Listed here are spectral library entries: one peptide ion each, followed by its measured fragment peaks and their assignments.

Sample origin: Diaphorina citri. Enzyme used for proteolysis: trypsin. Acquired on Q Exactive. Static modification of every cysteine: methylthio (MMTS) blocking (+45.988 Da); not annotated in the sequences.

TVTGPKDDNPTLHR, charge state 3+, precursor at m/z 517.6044
110.072 35 immonium H
111.767 3
115.087 3
127.086 3
128.107 5
129.095 5
129.102 41
130.086 11
136.075 4
147.113 13
147.399 3
165.364 3
171.114 4
173.128 100 a(2)+
175.119 15 y(1)+
177.207 3
195.090 4
201.124 23 b(2)+
226.155 14 PK internal
242.891 4
249.814 4
267.109 10
275.642 5
312.182 25 y(2)+
312.688 6
316.910 5
349.362 4
425.263 21 y(3)+
497.165 9
526.308 9 y(4)+
536.297 5
579.295 6
580.201 7
596.808 9 y(10)++
597.307 12 y(10)++ M+1
598.207 6
623.364 24 y(5)+
625.322 5 y(11)++
653.840 6
667.331 11 y(12)-NH3++
675.848 24 y(12)++
695.824 5
725.538 5
728.311 6
737.409 8 y(6)+
852.438 8 y(7)+
928.431 9 b(9)+
967.446 11 y(8)+
1331.312 7
Reliability: very strong

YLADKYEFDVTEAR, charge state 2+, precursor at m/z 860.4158
120.081 5 immonium F
129.102 83
136.076 58 immonium Y
147.113 5
175.120 17 y(1)+
183.149 5
200.139 5
209.090 5
211.144 13
216.098 5
222.123 6
226.119 22
229.039 5
229.129 6 y(2)-NH3+
240.134 28
244.129 17 DK internal
246.155 34 y(2)+
249.160 78 a(2)+
252.106 5
258.145 9
260.198 8
277.155 61 b(2)+
277.179 6
290.617 5
290.688 5
297.155 9
310.212 9
315.167 10 ADK internal
336.222 5
348.193 11 b(3)+
369.179 10
375.195 6 y(3)+
387.188 19
435.225 6 a(4)+
463.220 20 b(4)+
476.245 14 y(4)+
575.317 38 y(5)+
591.318 11 b(5)+
629.308 19 y(10)++
629.818 11
687.339 9
690.337 11 y(6)+
713.833 7 y(12)-NH3++
722.339 31 y(12)++
736.367 7 b(6)-H2O+
754.377 15 b(6)+
778.882 10 y(13)++
779.383 16 y(13)++ M+1
837.410 42 y(7)+
838.749 8
851.904 13 p-NH3++
854.762 6
883.411 7 b(7)+
942.947 10
966.453 77 y(8)+
992.489 7
1048.535 11
1097.054 13
1129.516 100 y(9)+
1131.508 10
1145.540 8
1257.610 17 y(10)+
1372.626 15 y(11)+
1443.693 30 y(12)+
Reliability: very strong

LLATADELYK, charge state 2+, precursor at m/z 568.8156
84.045 7 immonium E-H2O
84.081 10 immonium K-NH3
86.097 100 immonium L/I
87.055 1
100.076 1
101.071 3
102.055 3 immonium E
110.072 10
120.081 7
127.086 2
129.066 1
129.102 11 y(1)-H2O+
130.086 5 y(1)-NH3+
136.076 9 immonium Y
145.097 3 AT-CO internal
147.113 8 y(1)+
157.133 4 LA-CO internal
169.133 2
173.092 3 AT internal
175.120 2
185.128 2 LA internal
185.165 1
185.925 1
187.108 1
199.180 52 a(2)+
201.124 1
212.103 2
226.119 1
227.175 23 b(2)+
245.076 3 DE internal
246.183 1
272.923 1
288.120 2 TAD internal
298.212 3 b(3)+
310.176 8 y(2)+
316.114 2 ADE internal
341.145 1
417.161 1 TADE internal
423.260 3 y(3)+
429.201 2 ADEL internal
467.283 1
470.187 2
488.200 2
489.272 1
502.256 2
520.730 1
530.240 2
534.276 2
552.306 3 y(4)+
583.273 3
584.287 1
586.322 2
587.325 3
601.282 2
620.864 1
667.329 3 y(5)+
715.409 1
738.368 4 y(6)+
753.179 1
797.387 1
839.411 6 y(7)+
892.437 2 y(8)-H2O+
910.452 21 y(8)+
1023.534 3 y(9)+
Reliability: very strong

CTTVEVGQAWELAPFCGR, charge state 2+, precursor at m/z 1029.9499
147.112 5
159.092 8 immonium W
167.568 4
173.129 7 TV-CO internal
175.119 9 y(1)+
184.161 4
185.092 4
185.128 4 LA internal
186.089 5 GQ internal
199.180 4
201.124 9 TV internal
204.086 4
206.644 4
228.133 6
229.119 11 VE internal
232.141 6 y(2)+
233.041 7 b(2)-H2O+
243.405 4
245.128 4 PF internal
312.154 7 TVE-H2O internal
316.078 21
317.180 5
330.165 6 TVE internal
334.088 32 b(3)-H2O+
355.791 4
356.194 7 VGQA internal
381.137 7 y(3)+
385.638 5
398.182 5
431.879 5
433.155 10 b(4)-H2O+
445.121 6
451.167 8 b(4)+
562.203 15 b(5)-H2O+
580.212 8 b(5)+
625.257 100 y(5)+
661.265 8 b(6)-H2O+
696.297 38 y(6)+
697.284 5
732.404 13
809.381 23 y(7)+
917.385 7 b(9)-H2O+
935.392 7 b(9)+
938.419 30 y(8)+
1118.117 6
1124.496 48 y(9)+
1195.542 37 y(10)+
1323.606 14 y(11)+
1359.694 11
1380.622 71 y(12)+
1479.697 27 y(13)+
1480.676 13
1608.744 22 y(14)+
1609.728 9
Reliability: very strong

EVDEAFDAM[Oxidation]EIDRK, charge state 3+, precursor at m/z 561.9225
120.081 46 immonium F
120.542 5
129.102 7 y(1)-H2O+
136.076 7
138.091 7
143.275 7
146.768 7
147.113 7 y(1)+
175.118 9
183.113 100
191.118 13
201.123 58 a(2)+
203.069 8
211.108 27 b(2)-H2O+
217.082 26 DE-CO internal
245.077 84 DE internal
263.104 12 FD internal
298.241 9
303.213 34 y(2)+
316.114 36 DEA internal
326.135 28 b(3)-H2O+
327.759 12
334.139 17 AFD internal
418.241 15 y(3)+
439.722 12 y(7)++
465.238 15
531.323 19 y(4)+
570.772 27 y(9)++
606.789 19
660.369 23 y(5)+
730.767 13
808.389 16
814.440 13 y(7)-CH4SO+
878.439 22 y(7)+
929.458 15
993.459 16 y(8)+
1063.924 14
Reliability: very strong